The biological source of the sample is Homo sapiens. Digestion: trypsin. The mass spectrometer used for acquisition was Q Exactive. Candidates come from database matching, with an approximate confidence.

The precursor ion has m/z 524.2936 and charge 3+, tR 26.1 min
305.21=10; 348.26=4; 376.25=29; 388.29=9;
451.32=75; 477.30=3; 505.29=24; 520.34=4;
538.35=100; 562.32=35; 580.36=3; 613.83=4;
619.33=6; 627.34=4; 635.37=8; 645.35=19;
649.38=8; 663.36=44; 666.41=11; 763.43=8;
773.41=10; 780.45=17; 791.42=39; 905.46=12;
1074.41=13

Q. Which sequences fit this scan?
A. (tmtpro)-AEGTQNQSK(tmtpro) 0.99

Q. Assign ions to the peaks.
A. y2 at 538.35, y1 at 451.32, b4 at 663.36, b5 at 791.42, b3 at 562.32, b1 at 376.25, b2 at 505.29, b4-H2O at 645.35, y4 at 780.45, b6 at 905.46, y3 at 666.41, intact tag at 305.21, b5-H2O at 773.41, y3-NH3 at 649.38, y4-NH3 at 763.43, a4 at 635.37, y2-H2O at 520.34, a1 at 348.26, a2 at 477.30

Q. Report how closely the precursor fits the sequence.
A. Against the calculated m/z of 524.2942, the error is -1.2 ppm.